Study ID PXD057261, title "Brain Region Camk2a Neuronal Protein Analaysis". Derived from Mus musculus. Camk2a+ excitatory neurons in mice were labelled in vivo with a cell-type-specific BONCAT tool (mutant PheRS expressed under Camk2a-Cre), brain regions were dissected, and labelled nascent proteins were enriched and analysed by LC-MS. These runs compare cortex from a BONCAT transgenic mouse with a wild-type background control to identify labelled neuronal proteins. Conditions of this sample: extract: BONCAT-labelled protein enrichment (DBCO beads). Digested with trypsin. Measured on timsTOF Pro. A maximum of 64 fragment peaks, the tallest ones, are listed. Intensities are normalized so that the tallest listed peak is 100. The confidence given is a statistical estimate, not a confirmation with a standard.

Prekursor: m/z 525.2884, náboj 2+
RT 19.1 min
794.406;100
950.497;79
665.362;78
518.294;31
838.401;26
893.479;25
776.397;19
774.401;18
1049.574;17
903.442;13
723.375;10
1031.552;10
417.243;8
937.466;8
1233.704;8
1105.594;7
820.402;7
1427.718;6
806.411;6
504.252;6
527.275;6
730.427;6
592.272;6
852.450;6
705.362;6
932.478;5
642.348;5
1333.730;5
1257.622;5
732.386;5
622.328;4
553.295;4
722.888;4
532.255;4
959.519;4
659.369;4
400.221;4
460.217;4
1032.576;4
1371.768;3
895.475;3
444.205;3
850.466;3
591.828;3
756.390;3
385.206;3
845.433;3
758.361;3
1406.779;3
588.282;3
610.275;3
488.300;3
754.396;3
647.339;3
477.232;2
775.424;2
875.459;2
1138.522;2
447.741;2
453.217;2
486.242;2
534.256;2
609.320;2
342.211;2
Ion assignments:
417.243  y3
518.294  y4
665.362  y5
794.406  y6
893.479  y7
950.497  y8
385.206  b4
875.459  b8
400.221  y3-NH3
647.339  y5-H2O
776.397  y6-H2O
932.478  y8-H2O
477.232  internal-VEFT
Peptide call: VGVEFTLER
Confidence: 99%
Monoisotopic mass: 1048.5553 Da; Cleavages seen: 7 of 8; From protein: Eukaryotic translation initiation factor 4 gamma 3 (Eif4g3, Q80XI3); Measured neutral mass: 1048.562 Da; Order not shown by the fragments: L7-E8